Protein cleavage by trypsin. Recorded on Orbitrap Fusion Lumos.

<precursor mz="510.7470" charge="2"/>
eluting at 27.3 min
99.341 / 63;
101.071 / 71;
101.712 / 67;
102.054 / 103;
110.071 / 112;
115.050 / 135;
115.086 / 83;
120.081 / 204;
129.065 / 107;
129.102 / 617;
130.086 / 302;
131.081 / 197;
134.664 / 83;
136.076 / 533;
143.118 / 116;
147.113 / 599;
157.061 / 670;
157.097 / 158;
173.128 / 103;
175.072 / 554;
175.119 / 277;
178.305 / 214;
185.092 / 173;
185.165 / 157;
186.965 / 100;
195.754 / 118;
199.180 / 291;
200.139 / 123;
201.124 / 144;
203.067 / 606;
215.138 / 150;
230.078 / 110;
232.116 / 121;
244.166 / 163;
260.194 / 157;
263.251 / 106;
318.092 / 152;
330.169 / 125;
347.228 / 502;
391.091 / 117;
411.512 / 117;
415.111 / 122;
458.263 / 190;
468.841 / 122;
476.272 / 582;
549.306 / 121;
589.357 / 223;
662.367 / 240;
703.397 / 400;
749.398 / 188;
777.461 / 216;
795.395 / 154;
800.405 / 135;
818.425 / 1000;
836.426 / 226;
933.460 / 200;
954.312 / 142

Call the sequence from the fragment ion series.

Neutral precursor mass: 1019.479 Da, from m/z 510.7470 at charge 2+.

y series, reading in from the C-terminus, initial value water plus a proton (19.018):
y1 147.113: +128.095 = K
y2 260.194: +113.081 = L/I
y3 347.228: +87.034 = S
y4 476.272: +129.044 = E
y5 589.357: +113.085 = L/I
y6 703.397: +114.040 = N
y7 818.425: +115.028 = D
y8 933.460: +115.035 = D
From the final y ion to the full peptide (MH+): 87.03 = S

Start at 1.007 (a proton) and follow the b series from the N-terminus:
b2 203.067: +202.060 = a gap, perhaps A + M, or C + V, or D + S
b3 318.092: +115.025 = D

The peptide SDDNLESLK is the match, with a theoretical mass of 1019.477 Da. Note that the steps do not separate L from I.

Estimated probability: 99%
Fragment matches:
* 818.425 = y7
* 129.102 = y1-H2O
* 203.067 = b2
* 147.113 = y1
* 476.272 = y4
* 175.072 = a2
* 347.228 = y3
* 703.397 = y6
* 130.086 = y1-NH3
* 589.357 = y5
* 933.460 = y8
* 458.263 = y4-H2O
* 260.194 = y2
* 318.092 = b3
* 201.124 = int SL
* 800.405 = y7-H2O
* 415.111 = b4-NH3
* 230.078 = int DN
* 102.054 = imm. E
* 173.128 = int SL-CO